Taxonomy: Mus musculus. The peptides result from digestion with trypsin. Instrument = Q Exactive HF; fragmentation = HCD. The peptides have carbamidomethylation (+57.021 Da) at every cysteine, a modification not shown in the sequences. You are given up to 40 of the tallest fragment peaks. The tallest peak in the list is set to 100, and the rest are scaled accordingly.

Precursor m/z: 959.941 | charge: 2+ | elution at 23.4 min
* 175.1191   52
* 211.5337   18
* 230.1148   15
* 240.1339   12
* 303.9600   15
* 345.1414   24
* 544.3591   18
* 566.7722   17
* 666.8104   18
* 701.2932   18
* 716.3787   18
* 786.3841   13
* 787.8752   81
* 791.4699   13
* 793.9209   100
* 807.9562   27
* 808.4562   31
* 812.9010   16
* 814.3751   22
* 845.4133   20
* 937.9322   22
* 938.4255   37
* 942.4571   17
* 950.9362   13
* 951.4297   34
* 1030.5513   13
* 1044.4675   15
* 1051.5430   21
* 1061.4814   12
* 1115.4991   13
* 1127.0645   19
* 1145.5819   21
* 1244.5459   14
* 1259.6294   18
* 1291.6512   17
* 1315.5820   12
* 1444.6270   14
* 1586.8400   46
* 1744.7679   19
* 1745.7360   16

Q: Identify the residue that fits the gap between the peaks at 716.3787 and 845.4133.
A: gap=129.0346; residue=glutamate (E); residue mass=129.0426

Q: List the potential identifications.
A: TQDIEAEASEERQQER - 0.99

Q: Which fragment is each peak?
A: 175.1191 is y1, 716.3787 is y5, 845.4133 is y6, 566.7722 is y9^2+, 666.8104 is y11^2+, 787.8752 is y13^2+, 230.1148 is b2, 345.1414 is b3, 1744.7679 is b15, 1044.4675 is y8-NH3, 1115.4991 is y9-NH3, 1244.5459 is y10-NH3, 1315.5820 is y11-NH3, 1444.6270 is y12-NH3, 950.9362 is prec-H2O^2+, 951.4297 is prec-NH3^2+

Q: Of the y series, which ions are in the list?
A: y1, y5, y6, y9, y11 and y13.

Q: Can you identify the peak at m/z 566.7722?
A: The peak at m/z 566.7722 belongs to y9^2+, i.e. the last 9 residues (ASEERQQER), charge 2+.

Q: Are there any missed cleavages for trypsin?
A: The number of missed sites is 1: after R12.